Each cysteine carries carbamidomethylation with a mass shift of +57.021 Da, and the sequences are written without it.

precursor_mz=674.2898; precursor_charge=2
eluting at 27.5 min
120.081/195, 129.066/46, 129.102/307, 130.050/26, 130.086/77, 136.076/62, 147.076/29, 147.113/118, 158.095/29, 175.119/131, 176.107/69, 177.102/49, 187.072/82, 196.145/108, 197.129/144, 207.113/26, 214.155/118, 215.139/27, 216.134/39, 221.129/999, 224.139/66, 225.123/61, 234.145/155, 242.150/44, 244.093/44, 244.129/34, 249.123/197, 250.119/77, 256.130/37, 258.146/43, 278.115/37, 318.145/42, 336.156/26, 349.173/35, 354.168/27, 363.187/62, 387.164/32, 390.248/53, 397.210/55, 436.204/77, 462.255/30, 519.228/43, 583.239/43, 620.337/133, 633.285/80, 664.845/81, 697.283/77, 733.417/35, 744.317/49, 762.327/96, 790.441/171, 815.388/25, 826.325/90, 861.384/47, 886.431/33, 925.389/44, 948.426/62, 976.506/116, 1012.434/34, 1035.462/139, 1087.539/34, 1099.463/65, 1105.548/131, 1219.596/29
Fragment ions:
- y1, 147.113
- y2, 234.145
- y3, 349.173
- y4, 436.204
- y5, 583.239
- y6, 697.283
- y7, 826.325
- y8, 925.389
- y9, 1012.434
- y10, 1099.463
- b2, 249.123
- b3, 336.156
- y1-H2O, 129.102
- y1-NH3, 130.086
- y2-H2O, 216.134
- y7-CH4SO, 762.327
- y9-CH4SO, 948.426
- y10-CH4SO, 1035.462
- b3-H2O, 318.145
- b6-H2O, 633.285
- a2, 221.129
- int(EN), 244.093
- immonium F, 120.081
Peptide call: TFSSVENM(ox)SDSK, firm, 99%
Modifications: oxidation on M8
Explained intensity: 55%
Bond coverage: 10 of 11
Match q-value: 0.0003
Protein: Conserved domain protein (TDE_0752, Q73PP5)
Taxon: Treponema denticola
Measured neutral mass: 1346.565 Da

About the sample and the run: The sample was obtained from Treponema denticola ATCC 35405. Sample details: strain: ATCC 35405. Digestion enzyme: trypsin. Fragmentation was carried out by HCD, with Q Exactive as the instrument.